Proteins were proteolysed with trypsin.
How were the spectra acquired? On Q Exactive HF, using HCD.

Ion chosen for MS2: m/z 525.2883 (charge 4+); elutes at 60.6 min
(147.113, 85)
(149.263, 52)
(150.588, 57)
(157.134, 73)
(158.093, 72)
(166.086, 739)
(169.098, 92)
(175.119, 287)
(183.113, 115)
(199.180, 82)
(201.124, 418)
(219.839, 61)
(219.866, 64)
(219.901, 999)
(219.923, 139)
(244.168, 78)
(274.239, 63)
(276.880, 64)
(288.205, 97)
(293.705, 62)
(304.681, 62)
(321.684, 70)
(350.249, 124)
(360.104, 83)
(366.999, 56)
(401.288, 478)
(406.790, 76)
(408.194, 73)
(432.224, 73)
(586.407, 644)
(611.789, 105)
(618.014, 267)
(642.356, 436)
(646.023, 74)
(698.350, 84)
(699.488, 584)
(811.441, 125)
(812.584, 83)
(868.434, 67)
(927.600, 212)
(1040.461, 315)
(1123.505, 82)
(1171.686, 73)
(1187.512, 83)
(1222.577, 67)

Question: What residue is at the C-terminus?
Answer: R = arginine.

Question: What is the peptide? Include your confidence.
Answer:
* VM(+15.99)GERPIQDEDILK(+57.02)LIR [highly likely]

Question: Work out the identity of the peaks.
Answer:
- y1-NH3, 158.093
- y1, 175.119
- b2-CH4SO, 183.113
- y2, 288.205
- y4^2, 293.705
- y5^2, 350.249
- internal DED, 360.104
- y3, 401.288
- y6^2, 406.790
- y4, 586.407
- y15^3, 618.014
- y5, 699.488
- y6, 812.584
- y7, 927.600
- y9, 1171.686
- b11-CH4SO, 1222.577

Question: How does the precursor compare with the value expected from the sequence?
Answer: Calculation gives m/z 525.2886, hence an error of -0.5 ppm.

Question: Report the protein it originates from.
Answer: Fat-body protein 1 (Fbp1, Q04691), residues 533 to 549.

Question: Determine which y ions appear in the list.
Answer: y1, y2, y3, y4, y5, y6, y7, y9 and y15.